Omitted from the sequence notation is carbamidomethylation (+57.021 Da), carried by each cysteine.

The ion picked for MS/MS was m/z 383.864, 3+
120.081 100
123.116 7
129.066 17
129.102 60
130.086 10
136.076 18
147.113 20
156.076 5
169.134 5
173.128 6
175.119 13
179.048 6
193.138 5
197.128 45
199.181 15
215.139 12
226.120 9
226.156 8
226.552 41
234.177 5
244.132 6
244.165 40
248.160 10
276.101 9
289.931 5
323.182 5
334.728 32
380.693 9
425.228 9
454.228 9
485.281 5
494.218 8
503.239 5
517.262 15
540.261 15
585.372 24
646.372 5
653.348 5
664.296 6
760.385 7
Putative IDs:
* EIFDKSGEPK (secure, 99%)
Elemental formula: C51H80N12O18
Calculated mass: 1148.5714 Da
Intensity explained: 47%
Precursor neutral mass: 1148.570 Da
Termini: one end was not made by the enzyme
Annotation: 120.081 Imm-F, 129.102 y1-H2O, 130.086 y1-NH3, 147.113 y1, 215.139 a2, 226.156 y2-H2O, 244.165 y2, 323.182 y6(2+), 380.693 y7(2+), 454.228 y8(2+), 517.262 y5, 760.385 y7

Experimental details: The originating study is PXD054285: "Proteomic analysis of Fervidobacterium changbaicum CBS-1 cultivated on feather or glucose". Material from Fervidobacterium changbaicum was analysed. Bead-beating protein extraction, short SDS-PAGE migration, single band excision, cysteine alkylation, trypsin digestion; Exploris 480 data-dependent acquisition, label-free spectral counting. Sample conditions: strain: CBS-1; genome: CP026721. Peptides were produced with trypsin as the protease. Tandem mass spectra were obtained on Orbitrap Exploris 480.